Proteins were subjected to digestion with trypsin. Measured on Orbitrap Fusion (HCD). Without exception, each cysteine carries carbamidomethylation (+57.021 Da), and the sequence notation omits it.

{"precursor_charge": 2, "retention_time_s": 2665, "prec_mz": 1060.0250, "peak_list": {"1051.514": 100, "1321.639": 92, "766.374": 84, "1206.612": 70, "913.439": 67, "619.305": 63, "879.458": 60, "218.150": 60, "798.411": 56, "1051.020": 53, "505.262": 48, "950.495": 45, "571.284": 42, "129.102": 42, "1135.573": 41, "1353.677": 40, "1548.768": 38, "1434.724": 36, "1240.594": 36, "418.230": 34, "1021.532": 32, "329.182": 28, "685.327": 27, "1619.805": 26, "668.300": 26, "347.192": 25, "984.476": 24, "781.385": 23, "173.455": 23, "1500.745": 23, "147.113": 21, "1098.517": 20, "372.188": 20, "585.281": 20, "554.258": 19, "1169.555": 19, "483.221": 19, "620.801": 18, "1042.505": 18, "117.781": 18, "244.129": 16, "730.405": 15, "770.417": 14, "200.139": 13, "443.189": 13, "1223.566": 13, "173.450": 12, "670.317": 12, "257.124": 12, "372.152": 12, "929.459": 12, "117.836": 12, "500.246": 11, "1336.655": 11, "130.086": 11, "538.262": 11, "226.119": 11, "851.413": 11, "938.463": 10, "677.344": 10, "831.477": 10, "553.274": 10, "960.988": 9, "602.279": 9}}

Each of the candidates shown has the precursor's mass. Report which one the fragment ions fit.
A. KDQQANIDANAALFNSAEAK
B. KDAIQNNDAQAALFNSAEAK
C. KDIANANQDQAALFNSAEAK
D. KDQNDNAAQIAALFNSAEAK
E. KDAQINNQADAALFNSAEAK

A, KDQQANIDANAALFNSAEAK. Matches (b and y ions) = 34 for A, 21 for B, 21 for C, 22 for D and 21 for E.

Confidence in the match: 99%
Ion assignments: 147.11 (y1), 218.15 (y2), 347.19 (y3), 418.23 (y4), 505.26 (y5), 619.31 (y6), 766.37 (y7), 879.46 (y8), 950.50 (y9), 1021.53 (y10), 1135.57 (y11), 1206.61 (y12), 1321.64 (y13), 1434.72 (y14), 1548.77 (y15), 1619.81 (y16), 938.46 (y18++), 244.13 (b2), 372.19 (b3), 500.25 (b4), 571.28 (b5), 685.33 (b6), 798.41 (b7), 913.44 (b8), 984.48 (b9), 1098.52 (b10), 1169.56 (b11), 585.28 (b11++), 1240.59 (b12), 620.80 (b12++), 1353.68 (b13), 677.34 (b13++), 1500.75 (b14), 851.41 (b16++), 129.10 (y1-H2O), 130.09 (y1-NH3), 200.14 (y2-H2O), 329.18 (y3-H2O), 602.28 (y6-NH3), 929.46 (y18-H2O++), 226.12 (b2-H2O), 483.22 (b4-NH3), 553.27 (b5-H2O), 554.26 (b5-NH3), 668.30 (b6-NH3), 781.39 (b7-NH3), 1223.57 (b12-NH3), 1336.66 (b13-NH3), 770.42 (a7), 1051.02 (parent-H2O++), 1051.51 (parent-NH3++), 257.12 (QQ internal), 372.15 (DQQ internal), 443.19 (DQQA internal)